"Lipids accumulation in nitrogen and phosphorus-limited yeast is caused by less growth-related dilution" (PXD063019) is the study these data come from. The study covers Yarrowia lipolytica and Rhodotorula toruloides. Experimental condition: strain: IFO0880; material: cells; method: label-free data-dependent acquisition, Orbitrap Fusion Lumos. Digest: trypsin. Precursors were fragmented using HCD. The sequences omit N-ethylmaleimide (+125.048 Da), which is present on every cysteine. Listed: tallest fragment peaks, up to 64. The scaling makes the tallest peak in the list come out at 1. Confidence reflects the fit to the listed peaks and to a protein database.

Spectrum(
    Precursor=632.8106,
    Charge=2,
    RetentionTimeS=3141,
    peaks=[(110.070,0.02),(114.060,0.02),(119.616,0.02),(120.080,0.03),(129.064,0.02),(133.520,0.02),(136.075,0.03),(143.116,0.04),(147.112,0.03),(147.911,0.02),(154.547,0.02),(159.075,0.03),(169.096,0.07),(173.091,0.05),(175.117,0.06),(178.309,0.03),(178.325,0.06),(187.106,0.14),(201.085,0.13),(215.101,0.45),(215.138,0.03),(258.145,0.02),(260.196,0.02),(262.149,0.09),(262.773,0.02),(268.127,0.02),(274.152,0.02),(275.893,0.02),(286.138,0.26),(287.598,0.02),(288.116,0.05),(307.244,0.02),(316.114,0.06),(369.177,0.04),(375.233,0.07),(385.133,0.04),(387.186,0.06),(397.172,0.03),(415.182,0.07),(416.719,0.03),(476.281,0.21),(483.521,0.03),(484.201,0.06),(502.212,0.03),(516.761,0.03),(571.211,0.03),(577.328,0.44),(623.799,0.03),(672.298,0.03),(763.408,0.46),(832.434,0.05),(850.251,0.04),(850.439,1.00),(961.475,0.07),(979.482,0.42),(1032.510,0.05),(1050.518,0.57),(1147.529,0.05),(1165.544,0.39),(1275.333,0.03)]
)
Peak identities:
ion	m/z
internal AE-CO	173.091
y1	175.117
a2	187.106
internal AE	201.085
b2	215.101
internal TL	215.138
a3	258.145
y2	262.149
b3-H2O	268.127
b3	286.138
internal AES	288.116
internal DAE	316.114
y3	375.233
a4	387.186
b4-H2O	397.172
b4	415.182
y7-H2O++	416.719
y4	476.281
b5-H2O	484.201
b5	502.212
y9-H2O++	516.761
y5	577.328
precursor-H2O++	623.799
y6	763.408
y7-H2O	832.434
y7	850.439
y8-H2O	961.475
y8	979.482
y9-H2O	1032.510
y9	1050.518
y10-H2O	1147.529
y10	1165.544
Peptide candidates:
1) VDAESWTTLSR (99%)
PTMs: none | Formula: C54H85N15O20 | Protein match: HECT-type E3 ubiquitin transferase (FGENESH: predicted gene_14.63, A0A0K3CPM7) | Organism: Rhodotorula toruloides | Precursor neutral mass: 1263.607 Da